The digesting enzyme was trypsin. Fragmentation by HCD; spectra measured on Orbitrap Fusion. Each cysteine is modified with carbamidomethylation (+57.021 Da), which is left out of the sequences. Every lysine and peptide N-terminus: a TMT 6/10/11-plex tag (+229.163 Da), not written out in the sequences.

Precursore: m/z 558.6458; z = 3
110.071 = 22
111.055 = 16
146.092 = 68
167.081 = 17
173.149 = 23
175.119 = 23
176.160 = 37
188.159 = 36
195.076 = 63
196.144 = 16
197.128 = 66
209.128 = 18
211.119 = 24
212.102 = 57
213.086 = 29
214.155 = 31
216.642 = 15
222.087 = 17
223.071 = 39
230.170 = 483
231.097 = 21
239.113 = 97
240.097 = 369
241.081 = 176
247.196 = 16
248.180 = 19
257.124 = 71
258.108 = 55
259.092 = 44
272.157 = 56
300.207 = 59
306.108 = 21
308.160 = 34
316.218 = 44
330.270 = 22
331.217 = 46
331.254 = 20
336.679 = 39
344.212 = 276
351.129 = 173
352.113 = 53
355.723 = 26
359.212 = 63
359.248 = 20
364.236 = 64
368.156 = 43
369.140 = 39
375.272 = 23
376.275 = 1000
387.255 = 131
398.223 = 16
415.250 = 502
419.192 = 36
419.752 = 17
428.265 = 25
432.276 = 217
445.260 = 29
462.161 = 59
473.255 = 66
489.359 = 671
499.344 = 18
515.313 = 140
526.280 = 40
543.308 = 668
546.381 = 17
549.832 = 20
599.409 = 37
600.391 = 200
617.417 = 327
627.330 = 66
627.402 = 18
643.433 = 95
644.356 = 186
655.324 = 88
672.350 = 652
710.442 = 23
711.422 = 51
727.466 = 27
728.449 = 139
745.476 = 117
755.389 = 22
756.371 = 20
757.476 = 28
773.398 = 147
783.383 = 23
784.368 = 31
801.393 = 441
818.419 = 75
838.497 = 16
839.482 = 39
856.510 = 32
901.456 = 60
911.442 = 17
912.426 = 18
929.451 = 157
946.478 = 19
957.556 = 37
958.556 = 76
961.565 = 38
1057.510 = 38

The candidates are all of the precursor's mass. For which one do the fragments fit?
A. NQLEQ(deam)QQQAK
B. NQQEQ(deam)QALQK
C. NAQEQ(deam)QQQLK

Option C: NAQEQ(deam)QQQLK. b and y ions that find a matching peak: 2 for A, 4 for B and 11 for C.

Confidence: 99%
Explained peaks: 230.170 (intact tag) | 231.097 (EQ(deam)-CO internal) | 240.097 (QE-H2O internal) | 241.081 (EQ(deam)-H2O internal) | 257.124 (QQ internal) | 258.108 (QE internal) | 259.092 (EQ(deam) internal) | 316.218 (a1) | 344.212 (b1) | 359.248 (y1-NH3) | 376.275 (y1) | 387.255 (a2) | 398.223 (b2-NH3) | 415.250 (b2) | 489.359 (y2) | 515.313 (a3) | 526.280 (b3-NH3) | 543.308 (b3) | 599.409 (y3-H2O) | 600.391 (y3-NH3) | 617.417 (y3) | 644.356 (a4) | 655.324 (b4-NH3) | 672.350 (b4) | 727.466 (y4-H2O) | 728.449 (y4-NH3) | 745.476 (y4) | 773.398 (a5) | 783.383 (b5-H2O) | 784.368 (b5-NH3) | 801.393 (b5) | 856.510 (y5-NH3) | 901.456 (a6) | 911.442 (b6-H2O) | 912.426 (b6-NH3) | 929.451 (b6) | 1057.510 (b7)